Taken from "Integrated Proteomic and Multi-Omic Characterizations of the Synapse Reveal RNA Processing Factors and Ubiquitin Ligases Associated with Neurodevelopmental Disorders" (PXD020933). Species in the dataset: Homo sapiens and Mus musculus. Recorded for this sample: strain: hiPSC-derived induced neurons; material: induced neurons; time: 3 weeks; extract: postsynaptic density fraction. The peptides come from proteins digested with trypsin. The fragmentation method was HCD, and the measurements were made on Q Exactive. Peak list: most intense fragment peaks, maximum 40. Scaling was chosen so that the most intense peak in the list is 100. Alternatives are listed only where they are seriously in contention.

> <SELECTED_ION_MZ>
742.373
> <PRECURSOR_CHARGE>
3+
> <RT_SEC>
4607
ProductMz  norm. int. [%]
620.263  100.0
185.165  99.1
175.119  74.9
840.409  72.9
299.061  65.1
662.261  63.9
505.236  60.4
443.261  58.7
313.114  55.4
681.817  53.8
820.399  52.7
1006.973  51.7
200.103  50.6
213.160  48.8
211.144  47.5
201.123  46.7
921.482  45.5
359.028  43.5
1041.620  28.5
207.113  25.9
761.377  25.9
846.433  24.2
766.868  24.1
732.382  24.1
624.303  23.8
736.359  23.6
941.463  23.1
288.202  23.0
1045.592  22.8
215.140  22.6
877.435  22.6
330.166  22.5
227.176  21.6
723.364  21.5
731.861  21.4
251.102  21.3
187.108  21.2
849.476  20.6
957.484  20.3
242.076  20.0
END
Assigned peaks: 175.119: y1+ +R | 736.359: y6+ | 921.482: y8+ +GK | 820.399: y14++ | 941.463: y16++ +EL | 1006.973: y17++ +M | 213.160: b2+ +VI | 846.433: y7-H2O+ | 185.165: a2+
Suggested sequence: VIMELFDNDQVGKDEFLGR
ID confidence: 0.90
Mods: none | Molecular formula: C98H153N25O32S | Calculated mass: 2224.0834 Da | Bonds covered: 6 of 18 | Source protein: Myoferlin (MYOF, Q9NZM1) | Protein positions: 1211-1229 | Measured neutral mass: 2224.097 Da | Order not fixed by the main ion series: V1-I2, E4-L5, F6-V11, G12-K13, D14-G18